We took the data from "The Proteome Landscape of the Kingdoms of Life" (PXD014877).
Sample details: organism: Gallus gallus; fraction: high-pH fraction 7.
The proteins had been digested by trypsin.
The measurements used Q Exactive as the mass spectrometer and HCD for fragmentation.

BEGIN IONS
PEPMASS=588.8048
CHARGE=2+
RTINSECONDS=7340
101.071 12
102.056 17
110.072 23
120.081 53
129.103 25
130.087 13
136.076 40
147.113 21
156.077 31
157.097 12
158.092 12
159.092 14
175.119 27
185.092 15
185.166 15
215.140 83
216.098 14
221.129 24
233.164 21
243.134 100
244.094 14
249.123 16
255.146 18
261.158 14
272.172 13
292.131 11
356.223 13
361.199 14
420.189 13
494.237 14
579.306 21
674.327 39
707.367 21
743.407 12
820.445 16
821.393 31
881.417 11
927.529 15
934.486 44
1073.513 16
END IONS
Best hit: LELFYQQVH, 99%
Modified residues: none; Chemical formula: C56H81N13O15; Theoretical neutral mass: 1175.5975 Da; Mass error: -2.1 ppm; Backbone bonds with an ion: 5 of 8; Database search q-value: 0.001; Specificity: one end was not made by the enzyme
Identified fragments: 101.071 = immonium Q, 102.056 = immonium E, 110.072 = immonium H, 120.081 = immonium F, 136.076 = immonium Y, 156.077 = y1, 215.140 = a2, 233.164 = int LF-CO, 243.134 = b2, 255.146 = y2, 261.158 = int LF, 292.131 = int YQ, 420.189 = int YQQ, 494.237 = y4-NH3, 674.327 = y5, 821.393 = y6, 934.486 = y7